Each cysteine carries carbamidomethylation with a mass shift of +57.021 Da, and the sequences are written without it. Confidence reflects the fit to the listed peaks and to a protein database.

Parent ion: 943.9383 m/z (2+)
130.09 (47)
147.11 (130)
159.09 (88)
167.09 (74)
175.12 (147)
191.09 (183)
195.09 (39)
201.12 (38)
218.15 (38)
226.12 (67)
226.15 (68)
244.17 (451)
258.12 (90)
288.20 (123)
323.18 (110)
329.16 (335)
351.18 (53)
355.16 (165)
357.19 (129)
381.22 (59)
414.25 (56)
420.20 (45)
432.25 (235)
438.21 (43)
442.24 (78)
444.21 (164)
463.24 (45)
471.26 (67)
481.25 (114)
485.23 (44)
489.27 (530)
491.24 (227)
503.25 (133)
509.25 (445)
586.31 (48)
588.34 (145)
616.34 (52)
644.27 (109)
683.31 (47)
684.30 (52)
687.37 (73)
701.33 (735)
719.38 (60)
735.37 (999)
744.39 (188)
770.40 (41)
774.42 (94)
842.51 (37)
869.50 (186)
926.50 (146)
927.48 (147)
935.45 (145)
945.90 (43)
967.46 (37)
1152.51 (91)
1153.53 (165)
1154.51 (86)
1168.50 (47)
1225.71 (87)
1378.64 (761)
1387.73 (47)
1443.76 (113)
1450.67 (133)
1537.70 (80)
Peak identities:
147.11: y1
218.15: y2
381.22: y3
735.37: y6
1168.50: y10
1378.64: y12
351.18: b4
438.21: b5
509.25: b6
719.38: b8
1152.51: b12
130.09: y1-NH3
201.12: y2-NH3
420.20: b5-H2O
491.24: b6-H2O
323.18: a4
481.25: a6
355.16: int(PQE)
644.27: int(PISCAD)
Leading candidate: GVGHSAPISCADPQEYAK - 90%
Modifications: only the fixed ones
Precursor mass error: -0.4 ppm
Share of listed intensity explained: 37%
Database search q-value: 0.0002
Protein: Tripeptidyl aminopeptidase (tap5, A0ABY3ZC58)
Residues: 167-184
Neutral mass: 1885.862 Da

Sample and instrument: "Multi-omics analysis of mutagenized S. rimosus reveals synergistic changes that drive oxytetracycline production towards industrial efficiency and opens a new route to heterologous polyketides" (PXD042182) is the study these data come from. In terms of species, the sample is from Streptomyces rimosus subsp. rimosus. The protease used was trypsin. Instrument: Q Exactive HF. Peaks come from MaxQuant's processed lists, in which most multiply charged fragments are given as 1+.